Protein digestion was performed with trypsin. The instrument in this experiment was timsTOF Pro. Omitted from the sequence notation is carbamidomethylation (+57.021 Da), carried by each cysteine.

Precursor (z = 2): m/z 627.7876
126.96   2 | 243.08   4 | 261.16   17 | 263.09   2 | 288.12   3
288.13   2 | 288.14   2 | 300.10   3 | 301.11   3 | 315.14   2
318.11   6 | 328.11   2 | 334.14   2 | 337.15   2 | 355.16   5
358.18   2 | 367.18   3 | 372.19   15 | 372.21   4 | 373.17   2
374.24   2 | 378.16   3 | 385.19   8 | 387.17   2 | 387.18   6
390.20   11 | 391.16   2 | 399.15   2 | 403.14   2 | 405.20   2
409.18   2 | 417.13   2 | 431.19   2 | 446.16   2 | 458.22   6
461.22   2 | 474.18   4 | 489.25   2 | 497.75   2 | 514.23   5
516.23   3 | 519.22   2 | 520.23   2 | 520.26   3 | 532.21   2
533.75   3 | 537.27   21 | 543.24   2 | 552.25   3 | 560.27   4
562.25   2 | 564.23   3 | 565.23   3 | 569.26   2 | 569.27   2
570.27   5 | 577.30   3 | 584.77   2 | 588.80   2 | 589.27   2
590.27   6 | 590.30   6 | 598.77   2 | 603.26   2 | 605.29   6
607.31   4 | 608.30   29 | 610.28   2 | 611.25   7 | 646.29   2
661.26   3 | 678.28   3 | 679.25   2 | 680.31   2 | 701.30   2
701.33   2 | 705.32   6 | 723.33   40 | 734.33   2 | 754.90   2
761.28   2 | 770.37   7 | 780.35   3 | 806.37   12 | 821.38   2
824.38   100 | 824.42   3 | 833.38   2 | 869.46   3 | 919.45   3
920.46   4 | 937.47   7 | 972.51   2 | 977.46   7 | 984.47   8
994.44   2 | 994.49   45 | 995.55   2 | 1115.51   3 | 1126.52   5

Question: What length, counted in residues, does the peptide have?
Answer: Residue count: 11.

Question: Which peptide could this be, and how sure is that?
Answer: EMGITDAFENK, 0.99

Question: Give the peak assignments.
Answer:
- 243.08: b2-H2O+
- 261.16: y2+
- 288.12: internal TDA
- 300.10: b3-H2O+
- 318.11: b3+
- 334.14: internal DAF
- 372.19: y3-H2O+
- 373.17: y3-NH3+
- 390.20: y3+
- 391.16: internal FEN
- 431.19: b4+
- 497.75: y9++
- 514.23: b5-H2O+
- 537.27: y4+
- 590.30: y5-H2O+
- 608.30: y5+
- 705.32: y6-H2O+
- 723.33: y6+
- 806.37: y7-H2O+
- 824.38: y7+
- 919.45: y8-H2O+
- 937.47: y8+
- 977.46: y9-NH3+
- 994.49: y9+